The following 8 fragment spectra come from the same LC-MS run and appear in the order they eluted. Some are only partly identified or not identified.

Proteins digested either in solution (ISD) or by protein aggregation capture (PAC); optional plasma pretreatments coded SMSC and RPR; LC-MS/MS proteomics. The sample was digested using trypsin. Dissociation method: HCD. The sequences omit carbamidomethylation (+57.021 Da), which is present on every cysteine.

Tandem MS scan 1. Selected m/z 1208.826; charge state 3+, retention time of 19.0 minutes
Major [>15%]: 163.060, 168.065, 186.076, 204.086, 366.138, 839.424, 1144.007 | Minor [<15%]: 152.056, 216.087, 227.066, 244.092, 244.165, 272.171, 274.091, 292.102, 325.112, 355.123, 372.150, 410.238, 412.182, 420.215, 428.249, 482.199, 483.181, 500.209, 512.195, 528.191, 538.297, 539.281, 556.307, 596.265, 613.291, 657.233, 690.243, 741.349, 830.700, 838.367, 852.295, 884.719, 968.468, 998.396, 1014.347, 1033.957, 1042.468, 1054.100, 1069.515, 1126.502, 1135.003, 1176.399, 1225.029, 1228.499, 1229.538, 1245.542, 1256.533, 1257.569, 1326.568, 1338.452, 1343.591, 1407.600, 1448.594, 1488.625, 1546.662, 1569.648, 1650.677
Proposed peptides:
#1 QDQQLQNCTEPGEQPSPK carrying about 1541 Da of N-glycan of unsettled composition [0.90]
Fragment annotation: 168.065 [ox HexNAc-2H2O], 186.076 [ox HexNAc-H2O], 204.086 [ox HexNAc], 227.066 [b2-NH3], 244.092 [b2], 244.165 [y2], 355.123 [b3-NH3], 366.138 [ox HexHexNAc], 372.150 [b3], 410.238 [y4-H2O], 412.182 [int PGEQ], 420.215 [y8++], 428.249 [y4], 482.199 [b4-H2O], 483.181 [b4-NH3], 500.209 [b4], 528.191 [ox Hex2HexNAc], 538.297 [y5-H2O], 539.281 [y5-NH3], 556.307 [y5], 596.265 [b5-NH3], 613.291 [b5], 741.349 [b6], 830.700 [Y2+++], 838.367 [b7-NH3], 839.424 [y8], 884.719 [Y3+++], 968.468 [y9], 998.396 [b8-NH3], 1042.468 [Y0++], 1069.515 [y10], 1144.007 [Y1++], 1229.538 [y11], 1245.542 [Y2++], 1326.568 [y12-NH3], 1343.591 [y12], 1407.600 [Y4++], 1488.625 [Y5++]

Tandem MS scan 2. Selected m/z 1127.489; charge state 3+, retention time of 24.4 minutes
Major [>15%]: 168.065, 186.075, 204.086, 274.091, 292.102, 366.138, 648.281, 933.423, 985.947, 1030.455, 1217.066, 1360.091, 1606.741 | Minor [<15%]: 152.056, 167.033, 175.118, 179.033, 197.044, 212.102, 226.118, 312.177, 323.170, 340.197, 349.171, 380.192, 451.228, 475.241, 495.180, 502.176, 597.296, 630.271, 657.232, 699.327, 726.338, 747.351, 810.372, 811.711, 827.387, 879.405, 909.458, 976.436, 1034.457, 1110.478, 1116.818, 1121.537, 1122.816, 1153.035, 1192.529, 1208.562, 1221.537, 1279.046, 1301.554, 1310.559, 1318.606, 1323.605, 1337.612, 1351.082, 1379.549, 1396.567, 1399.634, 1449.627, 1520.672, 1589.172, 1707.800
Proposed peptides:
#1 GAPNKEETPATESPDTGLYYHR with O-linked sugar of composition HexNAc1Hex1NeuAc2 (+947.323 Da); the site is not settled [0.90]
Fragment annotation: 168.065 [ox HexNAc-2H2O], 175.118 [y1], 186.075 [ox HexNAc-H2O], 204.086 [ox HexNAc], 212.102 [int PN], 226.118 [b3], 274.091 [ox NeuAc-H2O], 292.102 [ox NeuAc], 312.177 [y2], 340.197 [int PNK], 366.138 [ox HexHexNAc], 451.228 [b5-NH3], 475.241 [y3], 597.296 [b6], 648.281 [b13-NH3++], 657.232 [ox HexHexNAcNeuAc], 699.327 [int PNKEET], 726.338 [b7], 810.372 [b8-NH3], 811.711 [Y0+++], 827.387 [b8], 879.405 [Y1+++], 909.458 [y7], 1121.537 [y9], 1153.035 [y20++], 1208.562 [y10], 1217.066 [Y0++], 1318.606 [Y1++], 1337.612 [y11], 1606.741 [y14], 1707.800 [y15]

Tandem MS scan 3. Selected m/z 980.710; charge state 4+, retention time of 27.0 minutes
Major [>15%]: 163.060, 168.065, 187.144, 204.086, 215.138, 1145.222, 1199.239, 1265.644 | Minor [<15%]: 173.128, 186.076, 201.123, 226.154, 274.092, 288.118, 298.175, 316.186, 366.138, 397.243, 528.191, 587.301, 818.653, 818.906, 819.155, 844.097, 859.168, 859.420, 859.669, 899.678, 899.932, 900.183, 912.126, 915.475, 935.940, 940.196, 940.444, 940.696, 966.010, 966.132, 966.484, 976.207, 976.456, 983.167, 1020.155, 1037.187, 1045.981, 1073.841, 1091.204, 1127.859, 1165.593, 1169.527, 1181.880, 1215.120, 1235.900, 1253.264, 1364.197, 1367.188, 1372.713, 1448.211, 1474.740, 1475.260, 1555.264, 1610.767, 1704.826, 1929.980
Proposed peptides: no peptide assigned

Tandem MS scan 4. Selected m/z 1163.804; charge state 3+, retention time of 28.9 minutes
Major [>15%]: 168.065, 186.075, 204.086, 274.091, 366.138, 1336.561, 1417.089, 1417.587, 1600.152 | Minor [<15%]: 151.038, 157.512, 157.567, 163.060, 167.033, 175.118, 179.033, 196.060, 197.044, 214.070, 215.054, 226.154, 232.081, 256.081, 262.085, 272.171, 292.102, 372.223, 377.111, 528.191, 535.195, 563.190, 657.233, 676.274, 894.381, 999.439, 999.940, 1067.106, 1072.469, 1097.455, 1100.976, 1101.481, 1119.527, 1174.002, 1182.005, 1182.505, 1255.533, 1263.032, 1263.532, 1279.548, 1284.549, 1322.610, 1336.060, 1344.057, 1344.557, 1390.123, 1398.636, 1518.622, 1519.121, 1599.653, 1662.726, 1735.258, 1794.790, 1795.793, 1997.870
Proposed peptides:
#1 TCDWLPKPN[+1694.6027]MSASCK [0.90]
Modifications: an N-glycan of composition HexNAc3Hex4Fuc1NeuAc1 on N9; Calculated monoisotopic mass: 3488.3926 Da; Cleavages seen: 5 of 14
Fragment annotation: 168.065 [ox HexNAc-2H2O], 186.075 [ox HexNAc-H2O], 204.086 [ox HexNAc], 226.154 [int PK], 262.085 [b2], 274.091 [ox NeuAc-H2O], 292.102 [ox NeuAc], 366.138 [ox HexHexNAc], 377.111 [b3], 528.191 [ox Hex2HexNAc], 535.195 [a4], 563.190 [b4], 657.233 [ox HexHexNAcNeuAc], 676.274 [b5], 894.381 [y8], 999.439 [Y1++], 999.940 [Y1++ 13C], 1072.469 [Y1+Fuc++], 1100.976 [Y2++], 1101.481 [Y2++ 13C], 1119.527 [y10], 1174.002 [Y2+Fuc++], 1182.005 [Y3++], 1182.505 [Y3++ 13C], 1263.032 [Y4++], 1263.532 [Y4++ 13C], 1344.057 [Y5++], 1344.557 [Y5++ 13C], 1794.790 [Y0], 1795.793 [Y0 13C], 1997.870 [Y1]

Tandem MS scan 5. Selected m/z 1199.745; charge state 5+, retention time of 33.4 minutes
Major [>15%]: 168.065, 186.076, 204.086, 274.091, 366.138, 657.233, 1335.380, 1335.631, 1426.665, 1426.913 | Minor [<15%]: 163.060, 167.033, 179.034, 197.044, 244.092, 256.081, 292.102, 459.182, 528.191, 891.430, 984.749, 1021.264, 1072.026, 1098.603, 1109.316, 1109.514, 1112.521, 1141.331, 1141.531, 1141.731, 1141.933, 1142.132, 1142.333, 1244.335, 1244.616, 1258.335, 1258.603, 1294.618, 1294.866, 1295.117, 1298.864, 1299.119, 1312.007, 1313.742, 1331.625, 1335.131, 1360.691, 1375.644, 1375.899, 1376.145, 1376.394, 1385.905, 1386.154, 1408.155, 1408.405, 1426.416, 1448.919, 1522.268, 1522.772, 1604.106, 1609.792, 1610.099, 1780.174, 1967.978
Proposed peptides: unassigned

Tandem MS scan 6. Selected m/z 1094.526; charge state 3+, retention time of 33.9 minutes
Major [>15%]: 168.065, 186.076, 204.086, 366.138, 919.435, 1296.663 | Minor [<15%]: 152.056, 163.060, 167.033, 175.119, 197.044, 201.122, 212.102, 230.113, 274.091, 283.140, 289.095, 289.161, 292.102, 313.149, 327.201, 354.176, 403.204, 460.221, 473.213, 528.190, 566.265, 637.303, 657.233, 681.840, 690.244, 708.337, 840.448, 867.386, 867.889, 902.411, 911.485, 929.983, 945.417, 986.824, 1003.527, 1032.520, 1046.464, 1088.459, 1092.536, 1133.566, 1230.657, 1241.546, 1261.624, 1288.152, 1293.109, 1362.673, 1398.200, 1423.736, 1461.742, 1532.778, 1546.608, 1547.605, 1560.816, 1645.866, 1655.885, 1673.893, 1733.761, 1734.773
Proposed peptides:
#1 VNLTTNTIAVTQTLPNAAYNNR plus an N-glycan near 892 Da; its composition is open [0.90]
Fragment annotation: 168.065 [ox HexNAc-2H2O], 175.119 [y1], 186.076 [ox HexNAc-H2O], 201.122 [int VT], 204.086 [ox HexNAc], 212.102 [int PN], 230.113 [int TQ], 283.140 [int PNA], 289.161 [y2], 327.201 [b3], 354.176 [int PNAA], 366.138 [ox HexHexNAc], 403.204 [y3], 460.221 [y8++], 528.190 [ox Hex2HexNAc], 566.265 [y4], 637.303 [y5], 681.840 [y12++], 708.337 [y6], 840.448 [b8-NH3], 902.411 [y8-NH3], 911.485 [b9-NH3], 919.435 [y8], 1032.520 [y9], 1133.566 [y10], 1261.624 [y11], 1296.663 [Y1++], 1362.673 [y12], 1398.200 [Y2++], 1461.742 [y13], 1532.778 [y14], 1645.866 [y15]

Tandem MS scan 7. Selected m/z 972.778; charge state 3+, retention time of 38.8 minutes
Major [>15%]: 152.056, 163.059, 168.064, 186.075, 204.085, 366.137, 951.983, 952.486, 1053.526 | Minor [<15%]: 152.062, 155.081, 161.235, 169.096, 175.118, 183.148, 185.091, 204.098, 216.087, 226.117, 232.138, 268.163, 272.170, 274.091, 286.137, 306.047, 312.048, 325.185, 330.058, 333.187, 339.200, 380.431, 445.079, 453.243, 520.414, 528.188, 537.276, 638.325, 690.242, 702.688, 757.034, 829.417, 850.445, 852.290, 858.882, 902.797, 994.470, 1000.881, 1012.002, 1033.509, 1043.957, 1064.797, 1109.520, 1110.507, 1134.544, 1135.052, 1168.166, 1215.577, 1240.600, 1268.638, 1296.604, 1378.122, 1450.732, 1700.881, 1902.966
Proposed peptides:
#1 GPLANPIWN[+1216.4229]VTGFTGR [0.90]
Modifications: an N-glycan of composition HexNAc2Hex5 on N9; Calculated monoisotopic mass: 2915.3071 Da; Cleavages seen: 9 of 15
Fragment annotation: 155.081 [b2], 168.064 [ox HexNAc-2H2O], 175.118 [y1], 186.075 [ox HexNAc-H2O], 204.085 [ox HexNAc], 232.138 [y2], 268.163 [b3], 325.185 [int NPI], 333.187 [y3], 339.200 [b4], 366.137 [ox HexHexNAc], 453.243 [b5], 528.188 [ox Hex2HexNAc], 537.276 [y5], 638.325 [y6], 702.688 [Y2+++], 850.445 [Y0++], 951.983 [Y1++], 952.486 [Y1++ 13C], 1053.526 [Y2++], 1134.544 [Y3++], 1135.052 [Y3++ 13C], 1215.577 [Y4++], 1296.604 [Y5++], 1450.732 [b14-H2O], 1902.966 [Y1]

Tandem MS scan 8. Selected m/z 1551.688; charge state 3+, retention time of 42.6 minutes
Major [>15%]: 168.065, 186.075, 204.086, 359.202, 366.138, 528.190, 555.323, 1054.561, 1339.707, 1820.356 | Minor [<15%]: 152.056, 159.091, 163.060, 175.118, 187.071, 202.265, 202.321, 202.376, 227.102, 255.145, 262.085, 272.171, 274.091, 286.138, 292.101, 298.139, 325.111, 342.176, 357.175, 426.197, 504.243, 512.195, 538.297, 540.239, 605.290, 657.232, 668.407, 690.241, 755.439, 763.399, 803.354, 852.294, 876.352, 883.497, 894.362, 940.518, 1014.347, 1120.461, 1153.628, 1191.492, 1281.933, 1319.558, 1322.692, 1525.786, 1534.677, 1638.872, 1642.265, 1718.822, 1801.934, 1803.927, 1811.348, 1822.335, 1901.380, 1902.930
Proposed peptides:
#1 DAVAFTCEPEAQNTTYLWWVNGQSLPVSPR, glycosylated (about 1216 Da of glycan, composition uncertain) [0.90]
Fragment annotation: 159.091 [imm W], 168.065 [ox HexNAc-2H2O], 175.118 [y1], 186.075 [ox HexNAc-H2O], 187.071 [b2], 204.086 [ox HexNAc], 227.102 [int EP], 255.145 [y2-NH3], 262.085 [int TC], 272.171 [y2], 286.138 [b3], 298.139 [int PEA], 342.176 [y3-NH3], 357.175 [b4], 359.202 [y3], 366.138 [ox HexHexNAc], 426.197 [int PEAQ], 504.243 [b5], 528.190 [ox Hex2HexNAc], 538.297 [y5-NH3], 540.239 [int PEAQN], 555.323 [y5], 605.290 [b6], 668.407 [y6], 755.439 [y7], 763.399 [y13++], 876.352 [b8-H2O], 883.497 [y8], 894.362 [b8], 940.518 [y9], 1054.561 [y10], 1120.461 [b10], 1153.628 [y11], 1191.492 [b11], 1319.558 [b12], 1322.692 [y12-NH3], 1339.707 [y12], 1525.786 [y13], 1638.872 [y14], 1718.822 [Y0++], 1801.934 [y15], 1820.356 [Y1++]